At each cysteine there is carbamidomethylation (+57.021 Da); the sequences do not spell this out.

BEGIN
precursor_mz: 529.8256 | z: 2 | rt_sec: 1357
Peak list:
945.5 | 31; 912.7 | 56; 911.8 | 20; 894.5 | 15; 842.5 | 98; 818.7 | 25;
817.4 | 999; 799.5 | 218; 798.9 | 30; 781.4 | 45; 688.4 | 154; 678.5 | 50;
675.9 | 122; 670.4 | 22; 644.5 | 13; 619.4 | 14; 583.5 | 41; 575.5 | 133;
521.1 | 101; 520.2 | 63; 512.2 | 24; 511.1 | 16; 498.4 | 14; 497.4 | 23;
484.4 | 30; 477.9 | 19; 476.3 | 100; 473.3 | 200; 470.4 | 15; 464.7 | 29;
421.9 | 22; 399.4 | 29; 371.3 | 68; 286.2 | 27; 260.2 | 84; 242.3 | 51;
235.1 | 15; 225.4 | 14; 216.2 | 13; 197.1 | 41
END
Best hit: IKELVSELK (99%)
Molecular formula: C48H87N11O15 | Share of listed intensity explained: 71% | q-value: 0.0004 | Residues the ladder does not order: S6-E7
Fragment matches: y2 260.2, y8^2 473.3, y4 476.3, b4 484.4, prec-18^2 521.1, y5 575.5, b5 583.5, y6 688.4, b7-18 781.4, b7 799.5, y7 817.4, b8 912.7, y8 945.5

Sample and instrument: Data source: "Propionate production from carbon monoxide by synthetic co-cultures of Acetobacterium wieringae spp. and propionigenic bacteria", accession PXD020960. Organisms in this study: Acetobacterium wieringae and Anaerotignum neopropionicum DSM 3847. Sample conditions: strain: Acetobacterium wieringae strain JM + Anaerotignum neopropionicum DSM 3847; material: cell pellet; treatment: carbon monoxide with 20 mM acetate; medium: basal medium with 1 mM formate, 0.1 g/L yeast extract, 20 mM acetate, CO/N2/CO2 (50:30:20) headspace; time: day 15; extract: SDS lysate, in-gel trypsin digest; fraction: gel slice 2. Digestion: trypsin. Run on LTQ Orbitrap, fragmented with CID. Fragments were measured at unit resolution, so match them within 0.5 m/z.